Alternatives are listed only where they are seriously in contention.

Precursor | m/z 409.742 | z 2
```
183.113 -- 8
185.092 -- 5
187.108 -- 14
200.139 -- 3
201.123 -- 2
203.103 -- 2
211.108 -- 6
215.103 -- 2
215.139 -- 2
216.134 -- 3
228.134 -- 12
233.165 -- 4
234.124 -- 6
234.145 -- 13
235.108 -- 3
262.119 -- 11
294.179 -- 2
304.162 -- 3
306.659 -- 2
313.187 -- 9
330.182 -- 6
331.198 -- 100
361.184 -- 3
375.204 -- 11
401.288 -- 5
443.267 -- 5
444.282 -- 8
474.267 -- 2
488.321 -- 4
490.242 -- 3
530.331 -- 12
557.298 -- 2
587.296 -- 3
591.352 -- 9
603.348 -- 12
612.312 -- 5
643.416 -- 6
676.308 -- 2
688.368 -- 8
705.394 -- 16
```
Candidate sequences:
  INFIPSK, 0.99
Mods: none; Backbone bonds with an ion: 5 of 6; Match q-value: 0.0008; From protein: Translation initiation factor eIF2B subunit gamma (GCD1, P09032); Location: 141-147; Protein's organism: Saccharomyces cerevisiae
Peaks accounted for:
- internal PS, 185.092
- a2, 200.139
- b2-NH3, 211.108
- y2-H2O, 216.134
- b2, 228.134
- internal NF-CO, 234.124
- y2, 234.145
- internal NF, 262.119
- y3-H2O, 313.187
- y3, 331.198
- b3, 375.204
- y4, 444.282
- y5, 591.352
- y6-NH3, 688.368
- y6, 705.394

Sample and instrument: The sample analysed here came from Saccharomyces cerevisiae. Conditions of this sample: material: affinity pull-down eluate. Enzyme: trypsin. The mass spectrometer was Orbitrap Fusion Lumos. Fragment peaks have been charge-reduced to 1+ wherever their charge could be determined.